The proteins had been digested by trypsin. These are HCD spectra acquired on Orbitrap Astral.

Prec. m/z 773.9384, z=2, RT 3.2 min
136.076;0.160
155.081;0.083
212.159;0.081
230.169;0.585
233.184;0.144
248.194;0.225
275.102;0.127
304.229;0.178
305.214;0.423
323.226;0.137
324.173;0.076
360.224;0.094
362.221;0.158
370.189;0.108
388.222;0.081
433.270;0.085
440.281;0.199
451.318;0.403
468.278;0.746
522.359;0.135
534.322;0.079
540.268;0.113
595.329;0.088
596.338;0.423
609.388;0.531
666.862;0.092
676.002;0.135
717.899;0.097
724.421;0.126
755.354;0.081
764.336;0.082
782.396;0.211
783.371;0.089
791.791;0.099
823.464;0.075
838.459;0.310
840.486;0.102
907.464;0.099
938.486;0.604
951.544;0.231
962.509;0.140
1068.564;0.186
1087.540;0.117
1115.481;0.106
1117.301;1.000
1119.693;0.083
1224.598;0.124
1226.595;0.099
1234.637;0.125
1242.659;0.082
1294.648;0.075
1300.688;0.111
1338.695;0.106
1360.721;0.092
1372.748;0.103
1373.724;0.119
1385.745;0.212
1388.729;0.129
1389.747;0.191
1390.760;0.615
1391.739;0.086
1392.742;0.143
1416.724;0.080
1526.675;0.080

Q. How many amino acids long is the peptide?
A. Its length is 8 residues.

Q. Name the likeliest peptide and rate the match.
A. (+304.21)-YQLNDSAK(+304.21)
Probability: 0.99

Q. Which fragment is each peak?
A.
451.318: y1
522.359: y2
609.388: y3
724.421: y4
838.459: y5
951.544: y6
468.278: b1
596.338: b2
823.464: b4
938.486: b5
440.281: a1
136.076: imm Y
305.214: whole tag